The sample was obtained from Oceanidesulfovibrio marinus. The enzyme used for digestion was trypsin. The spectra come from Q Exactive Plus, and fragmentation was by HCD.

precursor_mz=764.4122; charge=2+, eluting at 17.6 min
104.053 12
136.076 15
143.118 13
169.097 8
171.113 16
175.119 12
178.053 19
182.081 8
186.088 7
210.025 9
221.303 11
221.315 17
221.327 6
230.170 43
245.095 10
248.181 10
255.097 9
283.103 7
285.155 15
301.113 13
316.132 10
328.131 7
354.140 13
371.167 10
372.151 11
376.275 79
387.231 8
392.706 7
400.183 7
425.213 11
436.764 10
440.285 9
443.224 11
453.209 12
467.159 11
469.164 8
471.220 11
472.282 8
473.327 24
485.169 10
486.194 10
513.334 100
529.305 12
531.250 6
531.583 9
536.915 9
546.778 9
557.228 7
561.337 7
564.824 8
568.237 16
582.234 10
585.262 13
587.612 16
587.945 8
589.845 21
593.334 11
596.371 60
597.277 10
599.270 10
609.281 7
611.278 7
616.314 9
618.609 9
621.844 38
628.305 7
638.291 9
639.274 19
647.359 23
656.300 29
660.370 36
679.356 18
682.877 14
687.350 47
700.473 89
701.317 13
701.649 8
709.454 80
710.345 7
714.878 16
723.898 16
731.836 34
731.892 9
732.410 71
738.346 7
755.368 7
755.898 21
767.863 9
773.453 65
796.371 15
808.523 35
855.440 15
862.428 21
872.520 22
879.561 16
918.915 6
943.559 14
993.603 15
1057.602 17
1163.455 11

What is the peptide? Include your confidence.
VADGGANAVLM[Oxidation]HK[TMT6plex]
Estimated confidence: 99%

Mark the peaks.
y1+ +K[TMT6plex] at 376.275, y2+ +H at 513.334, y3+ +M[Oxidation] at 660.370, y4+ +L at 773.453, y5+ +V at 872.520, y6+ +A at 943.559, y6++ at 472.282, y7+ +N at 1057.602, y7++ at 529.305, y8++ +A at 564.824, y9++ +G at 593.334, y10++ +G at 621.844, y11++ +D at 679.356, y12++ +A at 714.878, b2+ +VA at 171.113, b5+ +DGG at 400.183, b6+ +A at 471.220, b7+ +N at 585.262, b8+ +A at 656.300, b9+ +V at 755.368, y3-CH4SO+ at 596.371, y4-CH4SO+ at 709.454, y5-CH4SO+ at 808.523, y6-CH4SO+ at 879.561, y6-CH4SO++ at 440.285, y7-CH4SO+ at 993.603, y9-CH4SO++ at 561.337, y10-CH4SO++ at 589.845, y11-CH4SO++ at 647.359, y12-CH4SO++ at 682.877, b6-H2O+ at 453.209, b7-NH3+ at 568.237, b8-H2O+ at 638.291, b8-NH3+ at 639.274, b9-NH3+ at 738.346, a2+ at 143.118, a6+ at 443.224, a8+ at 628.305, prec-CH4SO++ at 732.410, prec-NH3++ at 755.898, internal GGA at 186.088, internal NAV at 285.155, internal ADGG at 301.113, Imm-M at 104.053, intact tag at 230.170

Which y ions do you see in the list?
y1, y2, y3, y4, y5, y6, y7, y8, y9, y10, y11 and y12.

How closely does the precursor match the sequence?
m/z calculated: 764.4112. Resulting error: +1.3 ppm.